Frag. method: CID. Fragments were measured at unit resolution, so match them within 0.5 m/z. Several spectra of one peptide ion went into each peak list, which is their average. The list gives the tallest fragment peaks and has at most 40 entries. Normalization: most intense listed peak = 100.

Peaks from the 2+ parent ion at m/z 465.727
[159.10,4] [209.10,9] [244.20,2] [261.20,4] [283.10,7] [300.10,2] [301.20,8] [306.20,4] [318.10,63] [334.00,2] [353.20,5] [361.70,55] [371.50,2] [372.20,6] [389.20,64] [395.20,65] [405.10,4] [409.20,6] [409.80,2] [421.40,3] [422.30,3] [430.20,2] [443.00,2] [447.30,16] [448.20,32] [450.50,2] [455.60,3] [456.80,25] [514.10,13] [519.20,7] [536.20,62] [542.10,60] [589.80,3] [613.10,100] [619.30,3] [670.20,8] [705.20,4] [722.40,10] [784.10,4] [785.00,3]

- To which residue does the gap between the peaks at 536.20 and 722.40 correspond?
  Gap of 186.20 observed, consistent with residue mass 186.08 for tryptophan (W).

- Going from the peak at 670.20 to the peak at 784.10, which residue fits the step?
  A difference of 113.90 is observed; it matches asparagine (N), residue mass 114.04.

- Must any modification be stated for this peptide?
  Yes; cyclisation to pyroglutamate on Q1.

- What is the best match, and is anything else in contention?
  Q[-17.0265]PWFAGNK
Estimated probability: 99%

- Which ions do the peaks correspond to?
  613.10 (b5), 395.20 (b3), 389.20 (y4), 318.10 (y3), 536.20 (y5), 542.10 (b4), 361.70 (y6^2), 456.80 (precursor-H2O^2), 514.10 (a4), 722.40 (y6), 209.10 (b2), 670.20 (b6), 301.20 (y3-NH3), 519.20 (y5-NH3), 372.20 (y4-NH3), 784.10 (b7), 159.10 (W immonium), 705.20 (y6-NH3), 261.20 (y2), 300.10 (y3-H2O)

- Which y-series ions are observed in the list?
  y2, y3, y4, y5 and y6.

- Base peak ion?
  It is b5 at m/z 613.10: the first 5 residues (QPWFA), charge 1+.

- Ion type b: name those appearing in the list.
  b2, b3, b4, b5, b6 and b7.

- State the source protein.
  Glutathione S-transferase Mu 2 (Gstm2, P08010), residues 145 to 152.